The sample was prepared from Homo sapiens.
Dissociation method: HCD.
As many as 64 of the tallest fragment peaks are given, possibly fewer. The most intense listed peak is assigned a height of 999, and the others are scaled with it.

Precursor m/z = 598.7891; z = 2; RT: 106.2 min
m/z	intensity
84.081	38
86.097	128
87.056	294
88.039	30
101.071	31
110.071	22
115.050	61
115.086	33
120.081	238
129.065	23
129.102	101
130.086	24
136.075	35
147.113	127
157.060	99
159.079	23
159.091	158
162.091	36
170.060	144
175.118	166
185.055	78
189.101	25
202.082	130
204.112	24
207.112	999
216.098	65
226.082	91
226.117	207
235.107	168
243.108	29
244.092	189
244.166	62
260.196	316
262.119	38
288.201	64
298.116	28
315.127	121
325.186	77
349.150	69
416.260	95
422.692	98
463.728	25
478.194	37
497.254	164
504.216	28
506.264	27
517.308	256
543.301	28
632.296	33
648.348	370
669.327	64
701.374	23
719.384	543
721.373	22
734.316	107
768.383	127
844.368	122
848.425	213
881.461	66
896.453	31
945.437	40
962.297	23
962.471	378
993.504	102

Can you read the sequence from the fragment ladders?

The precursor m/z of 598.7891 at charge 2+ translates to a neutral mass of 1195.564 Da.

Beginning at water plus a proton (19.018), read the y ions from the C-terminus:
y1 175.118: +156.100 = R
y2 288.201: +113.083 = L/I
y3 416.260: +128.059 = Q
y4 517.308: +101.048 = T
y5 648.348: +131.040 = M
y6 719.384: +71.036 = A
y7 848.425: +129.041 = E
y8 962.471: +114.046 = N
Difference between MH+ and the last y ion: 234.10 = maybe A + Y, or F + S, or H + P; order not shown

With a proton (1.007) as the starting point, the b ladder from the N-terminus reads:
b2 235.107: +234.100 = maybe A + Y, or F + S, or H + P; order not shown
b3 349.150: +114.043 = N
b4 478.194: +129.044 = E

Together the steps give [234.100]NEAMTQLR, with each open stretch written as its mass. Leu and Ile weigh the same, so both are written L.

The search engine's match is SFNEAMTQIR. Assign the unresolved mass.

Gap 234.100 -> SF (234.100)
The whole peptide comes to 1195.566 Da, against 1195.564 measured.

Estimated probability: 99%
Identified fragments: 86.097 is Imm-L/I, 87.056 is Imm-N, 101.071 is Imm-Q, 120.081 is Imm-F, 175.118 is y1, 207.112 is a2, 216.098 is NE-CO internal, 226.082 is NE-H2O internal, 235.107 is b2, 244.092 is NE internal, 262.119 is FN internal, 288.201 is y2, 315.127 is NEA internal, 349.150 is b3, 416.260 is y3, 478.194 is b4, 517.308 is y4, 648.348 is y5, 701.374 is y6-H2O, 719.384 is y6, 848.425 is y7, 945.437 is y8-NH3, 962.471 is y8